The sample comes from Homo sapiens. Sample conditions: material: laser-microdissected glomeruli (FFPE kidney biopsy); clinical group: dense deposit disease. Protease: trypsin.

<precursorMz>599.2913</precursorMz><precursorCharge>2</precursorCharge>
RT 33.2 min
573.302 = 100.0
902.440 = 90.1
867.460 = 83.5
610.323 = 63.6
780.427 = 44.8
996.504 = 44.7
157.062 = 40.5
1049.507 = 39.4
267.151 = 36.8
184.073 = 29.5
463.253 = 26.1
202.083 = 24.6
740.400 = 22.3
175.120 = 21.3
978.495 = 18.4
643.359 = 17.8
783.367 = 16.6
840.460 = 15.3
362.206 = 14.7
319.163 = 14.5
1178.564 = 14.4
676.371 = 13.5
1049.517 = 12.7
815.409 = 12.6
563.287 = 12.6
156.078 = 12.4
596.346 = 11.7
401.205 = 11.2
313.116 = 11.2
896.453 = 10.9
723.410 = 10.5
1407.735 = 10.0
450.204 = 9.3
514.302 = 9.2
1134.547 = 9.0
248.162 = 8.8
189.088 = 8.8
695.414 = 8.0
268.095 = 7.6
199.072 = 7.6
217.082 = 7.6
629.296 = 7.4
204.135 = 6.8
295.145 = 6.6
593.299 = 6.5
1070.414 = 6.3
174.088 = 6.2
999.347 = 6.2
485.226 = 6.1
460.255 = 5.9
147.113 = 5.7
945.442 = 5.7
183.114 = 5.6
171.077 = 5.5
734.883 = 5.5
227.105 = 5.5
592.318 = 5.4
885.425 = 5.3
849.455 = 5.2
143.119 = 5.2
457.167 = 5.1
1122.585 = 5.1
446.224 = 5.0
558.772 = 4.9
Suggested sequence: (+57.02)-GSESGIFTNTK [moderate, 70%]
Observed mass: 1196.568 Da
Annotation: 867.460 -> y(8), 610.323 -> y(5), 780.427 -> y(7), 996.504 -> y(9), 184.073 -> b(2)-H2O, 463.253 -> y(4), 202.083 -> b(2), 978.495 -> y(9)-H2O, 362.206 -> y(3), 313.116 -> b(3)-H2O, 723.410 -> y(6), 248.162 -> y(2), 593.299 -> y(5)-NH3, 174.088 -> a(2), 147.113 -> y(1), 592.318 -> y(5)-H2O, 849.455 -> y(8)-H2O, 457.167 -> b(5)-H2O, 446.224 -> y(4)-NH3